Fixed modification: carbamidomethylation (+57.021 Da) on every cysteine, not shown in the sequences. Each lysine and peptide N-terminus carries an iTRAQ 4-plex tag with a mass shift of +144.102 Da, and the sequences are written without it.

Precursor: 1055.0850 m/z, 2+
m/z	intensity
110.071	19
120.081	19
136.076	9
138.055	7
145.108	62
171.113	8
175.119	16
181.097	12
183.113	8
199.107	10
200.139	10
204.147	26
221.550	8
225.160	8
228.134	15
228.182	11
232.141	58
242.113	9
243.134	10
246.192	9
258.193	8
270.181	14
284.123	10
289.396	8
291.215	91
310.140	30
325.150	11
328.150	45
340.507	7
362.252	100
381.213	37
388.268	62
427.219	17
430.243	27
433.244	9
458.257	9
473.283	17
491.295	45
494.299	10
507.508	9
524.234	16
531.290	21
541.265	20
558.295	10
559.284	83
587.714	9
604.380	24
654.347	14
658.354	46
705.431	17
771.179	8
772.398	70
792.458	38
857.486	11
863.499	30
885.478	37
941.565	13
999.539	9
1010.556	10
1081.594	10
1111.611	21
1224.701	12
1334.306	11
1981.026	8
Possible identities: {"SPTEVNLLTFASTLEAK": 0.99}
PTMs: only the fixed ones
Elemental formula: C89[13C]6H157N21[15N]2O30
Calculated mass: 2108.1609 Da
Matched intensity: 74%
Cleavages seen: 15 of 16
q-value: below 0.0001
Annotation:
| m/z | ion |
|---|---|
| 291.215 | y1 |
| 362.252 | y2 |
| 491.295 | y3 |
| 604.380 | y4 |
| 705.431 | y5 |
| 792.458 | y6 |
| 863.499 | y7 |
| 1010.556 | y8 |
| 1111.611 | y9 |
| 1224.701 | y10 |
| 232.141 | b1 |
| 430.243 | b3 |
| 559.284 | b4 |
| 658.354 | b5 |
| 772.398 | b6 |
| 885.478 | b7 |
| 473.283 | y3-H2O |
| 1081.594 | b9-H2O |
| 204.147 | a1 |
| 531.290 | a4 |
| 857.486 | a7 |
| 171.113 | internal-PT-CO |
| 181.097 | internal-PT-H2O |
| 199.107 | internal-PT |
| 200.139 | internal-NL-CO |
| 228.134 | internal-NL |
| 243.134 | internal-LE |
| 310.140 | internal-PTE-H2O |
| 328.150 | internal-PTE |
| 427.219 | internal-PTEV |
| 433.244 | internal-LTFA |
| 541.265 | internal-PTEVN |
| 654.347 | internal-PTEVNL |
| 120.081 | immonium F |
| 145.108 | tag ion |

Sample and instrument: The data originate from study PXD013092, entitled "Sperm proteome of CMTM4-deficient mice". The specimen is from Mus musculus. Recorded for this sample: material: sperm; itraq mix: Cmtm4 knockout and wild type. Peptides were generated by digestion with trypsin. Instrument | Q Exactive.